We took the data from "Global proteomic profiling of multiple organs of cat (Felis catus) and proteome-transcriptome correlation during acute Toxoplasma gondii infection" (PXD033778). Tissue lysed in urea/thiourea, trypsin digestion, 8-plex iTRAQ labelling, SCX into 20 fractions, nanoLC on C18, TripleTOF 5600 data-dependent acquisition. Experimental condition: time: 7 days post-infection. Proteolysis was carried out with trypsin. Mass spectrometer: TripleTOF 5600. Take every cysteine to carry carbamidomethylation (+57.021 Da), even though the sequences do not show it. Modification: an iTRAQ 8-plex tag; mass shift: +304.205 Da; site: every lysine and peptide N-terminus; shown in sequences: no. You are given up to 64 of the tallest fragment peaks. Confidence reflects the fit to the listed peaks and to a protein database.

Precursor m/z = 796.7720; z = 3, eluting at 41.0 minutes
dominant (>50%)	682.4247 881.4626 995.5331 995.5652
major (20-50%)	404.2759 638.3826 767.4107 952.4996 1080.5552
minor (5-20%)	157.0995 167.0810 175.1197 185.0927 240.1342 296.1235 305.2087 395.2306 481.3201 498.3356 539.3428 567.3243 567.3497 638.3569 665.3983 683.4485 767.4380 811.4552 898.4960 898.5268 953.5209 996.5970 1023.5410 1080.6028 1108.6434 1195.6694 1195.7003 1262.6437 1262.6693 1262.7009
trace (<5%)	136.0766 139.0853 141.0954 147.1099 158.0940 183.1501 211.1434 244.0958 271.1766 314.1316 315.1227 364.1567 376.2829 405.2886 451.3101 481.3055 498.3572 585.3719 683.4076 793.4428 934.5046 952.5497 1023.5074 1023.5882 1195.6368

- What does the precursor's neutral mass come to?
  Computed: 2387.294 Da. Method: (m/z − 1.00728) × 3.

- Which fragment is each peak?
  m/z 175.1197: y1
m/z 498.3356: y4
m/z 585.3719: y5
m/z 682.4247: y6
m/z 811.4552: y7
m/z 898.4960: y8
m/z 995.5652: y9
m/z 1108.6434: y10
m/z 1195.6694: y11
m/z 404.2759: b1
m/z 567.3497: b2
m/z 638.3826: b3
m/z 767.4107: b4
m/z 881.4626: b5
m/z 952.4996: b6
m/z 1023.5410: b7
m/z 1080.5552: b8
m/z 158.0940: y1-NH3
m/z 271.1766: y2-NH3
m/z 481.3201: y4-NH3
m/z 665.3983: y6-NH3
m/z 793.4428: y7-H2O
m/z 934.5046: b6-H2O
m/z 1262.6693: b10-H2O
m/z 376.2829: a1
m/z 539.3428: a2
m/z 167.0810: internal PS-H2O
m/z 183.1501: internal LP-CO
m/z 185.0927: internal PS
m/z 211.1434: internal LP
m/z 395.2306: internal PSPL
m/z 136.0766: imm Y

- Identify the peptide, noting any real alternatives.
  VYAENAAGLSLPSEPSPLIR (0.99)

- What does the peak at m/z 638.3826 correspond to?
  You are looking at b3 at m/z 638.3826, which corresponds to the first 3 residues (VYA), charge 1+.

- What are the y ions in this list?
  y1, y4, y5, y6, y7, y8, y9, y10 and y11.